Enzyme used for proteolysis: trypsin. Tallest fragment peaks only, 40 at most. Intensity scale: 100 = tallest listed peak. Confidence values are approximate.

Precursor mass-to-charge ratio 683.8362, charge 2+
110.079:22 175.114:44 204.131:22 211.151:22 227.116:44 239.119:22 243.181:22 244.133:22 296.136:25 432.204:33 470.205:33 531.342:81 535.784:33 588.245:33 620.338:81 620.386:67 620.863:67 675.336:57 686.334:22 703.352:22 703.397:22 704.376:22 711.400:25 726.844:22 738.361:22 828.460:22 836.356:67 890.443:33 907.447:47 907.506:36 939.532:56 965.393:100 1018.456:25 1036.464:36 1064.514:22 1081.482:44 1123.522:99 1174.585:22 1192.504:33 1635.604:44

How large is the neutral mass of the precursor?
1365.658 Da, where the mass equals 2 times (m/z − 1.00728).

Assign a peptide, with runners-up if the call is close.
SRSEGFGDEVKR - secure, 99%

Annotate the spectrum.
- 175.114: y1
- 227.116: b2-NH3
- 244.133: b2
- 531.342: y4
- 588.245: b11-NH3 2+
- 675.336: prec-NH3 2+
- 686.334: y6-NH3
- 703.352: y6
- 836.356: b8
- 890.443: y8-NH3
- 907.447: y8
- 965.393: b9
- 1018.456: y9-H2O
- 1036.464: y9
- 1123.522: y10
- 1174.585: b11-H2O
- 1192.504: b11

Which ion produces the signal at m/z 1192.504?
Assignment for m/z 1192.504: b11, i.e. the first 11 residues (SRSEGFGDEVK), charge 1+.

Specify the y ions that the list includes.
y1, y4, y6, y8, y9 and y10.

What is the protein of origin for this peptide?
Glutamyl-tRNA(Gln) amidotransferase subunit A (gatA, P56114, Helicobacter pylori), residues 318 to 329.